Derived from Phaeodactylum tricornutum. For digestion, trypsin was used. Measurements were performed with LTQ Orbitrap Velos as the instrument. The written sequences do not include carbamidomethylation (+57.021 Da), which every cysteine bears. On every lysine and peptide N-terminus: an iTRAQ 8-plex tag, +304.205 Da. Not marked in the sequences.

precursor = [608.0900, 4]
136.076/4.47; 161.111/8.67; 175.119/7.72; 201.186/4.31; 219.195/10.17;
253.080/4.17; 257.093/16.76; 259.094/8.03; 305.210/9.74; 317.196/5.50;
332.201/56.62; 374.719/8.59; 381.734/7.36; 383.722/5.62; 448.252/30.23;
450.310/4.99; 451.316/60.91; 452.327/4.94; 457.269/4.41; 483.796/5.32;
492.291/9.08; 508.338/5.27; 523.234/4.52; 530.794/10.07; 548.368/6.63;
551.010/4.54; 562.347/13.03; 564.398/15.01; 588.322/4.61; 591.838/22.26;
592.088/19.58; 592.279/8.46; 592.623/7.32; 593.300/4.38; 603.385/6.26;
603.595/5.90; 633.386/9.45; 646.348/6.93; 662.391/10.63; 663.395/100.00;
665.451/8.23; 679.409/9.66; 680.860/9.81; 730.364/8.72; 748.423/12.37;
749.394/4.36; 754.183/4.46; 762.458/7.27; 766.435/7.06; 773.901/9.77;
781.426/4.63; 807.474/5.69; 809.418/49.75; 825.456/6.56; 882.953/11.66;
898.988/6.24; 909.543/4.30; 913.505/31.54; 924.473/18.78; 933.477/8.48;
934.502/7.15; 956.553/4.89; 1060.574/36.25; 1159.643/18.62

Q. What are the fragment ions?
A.
451.316,y1 +K
564.398,y2 +L
665.451,y3 +T
825.456,y12(2+)
898.988,y13(2+) +F
934.502,y14(2+) +A
562.347,b3 +GTV
633.386,b4 +A
680.860,b11(2+)
773.901,b12(2+) +W
809.418,b13(2+) +A
882.953,b14(2+) +F
933.477,b15(2+) +T
924.473,b15-H2O(2+)
305.210,cleaved tag

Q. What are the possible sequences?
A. GTVAFGSGLHQ(deam)WAFTLK
Confidence: high